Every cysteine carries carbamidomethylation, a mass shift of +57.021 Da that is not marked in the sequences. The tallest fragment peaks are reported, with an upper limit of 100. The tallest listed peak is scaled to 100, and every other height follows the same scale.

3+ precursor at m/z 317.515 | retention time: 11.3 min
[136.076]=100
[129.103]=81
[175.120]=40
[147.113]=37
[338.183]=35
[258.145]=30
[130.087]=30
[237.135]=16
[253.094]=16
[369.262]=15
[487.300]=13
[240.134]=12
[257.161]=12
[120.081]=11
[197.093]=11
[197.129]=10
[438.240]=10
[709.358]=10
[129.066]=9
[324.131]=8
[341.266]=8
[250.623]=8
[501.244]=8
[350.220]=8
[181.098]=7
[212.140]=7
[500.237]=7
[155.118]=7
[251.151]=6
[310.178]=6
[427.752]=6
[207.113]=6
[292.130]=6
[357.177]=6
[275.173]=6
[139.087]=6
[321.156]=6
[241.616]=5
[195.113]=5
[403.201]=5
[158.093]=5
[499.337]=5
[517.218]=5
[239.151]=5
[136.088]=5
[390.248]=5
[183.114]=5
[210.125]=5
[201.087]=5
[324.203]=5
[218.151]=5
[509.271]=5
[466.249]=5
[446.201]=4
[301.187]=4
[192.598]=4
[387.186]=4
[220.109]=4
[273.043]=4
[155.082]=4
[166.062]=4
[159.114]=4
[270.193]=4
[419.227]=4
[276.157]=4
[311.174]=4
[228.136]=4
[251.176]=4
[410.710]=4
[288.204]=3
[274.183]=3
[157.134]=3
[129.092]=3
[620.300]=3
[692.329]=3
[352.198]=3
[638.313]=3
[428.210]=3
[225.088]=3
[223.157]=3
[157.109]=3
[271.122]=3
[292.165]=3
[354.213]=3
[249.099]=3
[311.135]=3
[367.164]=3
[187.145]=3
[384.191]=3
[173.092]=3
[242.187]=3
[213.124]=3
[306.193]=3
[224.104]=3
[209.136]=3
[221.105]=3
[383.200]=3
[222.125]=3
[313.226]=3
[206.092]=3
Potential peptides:
- LKAEAYQK (0.99)
Molecular formula: C43H71N11O13
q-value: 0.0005
Source protein: Flotillin-2 (FLOT2, Q14254)
Protein positions: 343-350
Protein's organism: Homo sapiens
Order not shown by the fragments: none
Fragment ions:
129.103: y1-H2O
130.087: y1-NH3
136.076: Imm-Y
147.113: y1
213.124: b4-NH3 2+
242.187: b2
257.161: y2-H2O
258.145: y2-NH3
275.173: y2
313.226: b3
410.710: y7-NH3 2+
419.227: y7 2+
438.240: y3
509.271: y4
620.300: y5-H2O
638.313: y5
692.329: y6-NH3
709.358: y6

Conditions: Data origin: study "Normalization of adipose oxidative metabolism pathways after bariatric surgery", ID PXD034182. Source species: Homo sapiens. Experimental condition: material: subcutaneous abdominal adipose tissue; clinical group: morbid obesity; time: baseline (at surgery). The peptides result from digestion with trypsin. Instrument used: Q Exactive HF. Fragmentation used: HCD.